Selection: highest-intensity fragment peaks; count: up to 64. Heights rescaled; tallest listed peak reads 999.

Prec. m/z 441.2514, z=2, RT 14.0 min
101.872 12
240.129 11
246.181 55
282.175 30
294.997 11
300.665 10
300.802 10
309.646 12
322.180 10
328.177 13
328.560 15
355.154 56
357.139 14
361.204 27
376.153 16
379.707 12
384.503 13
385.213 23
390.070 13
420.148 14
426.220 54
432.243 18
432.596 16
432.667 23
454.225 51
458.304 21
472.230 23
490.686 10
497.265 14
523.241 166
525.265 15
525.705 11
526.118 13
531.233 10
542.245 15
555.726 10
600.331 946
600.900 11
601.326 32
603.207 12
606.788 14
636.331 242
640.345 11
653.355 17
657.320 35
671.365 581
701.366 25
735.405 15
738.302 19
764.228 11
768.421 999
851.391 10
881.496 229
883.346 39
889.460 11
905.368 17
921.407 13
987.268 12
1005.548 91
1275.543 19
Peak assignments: {"y2": 246.18, "y3": 361.20, "y4": 432.24, "y6": 600.33, "y6^2": 300.67, "y7": 671.37, "y8": 768.42, "b3": 282.18, "b7": 636.33, "b8": 735.41, "y7-H2O": 653.36, "int. PAADV": 454.23}
What it could be: {"LPAPAADVK": 0.99}
Modifications: none; Molecular formula: C40H68N10O12; Theoretical neutral mass: 880.5018 Da; Intensity explained: 70%; Backbone bonds with an ion: 7 of 8; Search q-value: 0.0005; Protein's organism: Periconia digitata; Stretches of unproven order: P4-A5

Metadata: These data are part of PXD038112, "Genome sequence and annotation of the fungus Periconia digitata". The material is from Periconia digitata. The sample: strain: Y3 (CNCM I-4278); material: mycelium. The protein sample was treated with trypsin for digestion. The instrument used was timsTOF Pro.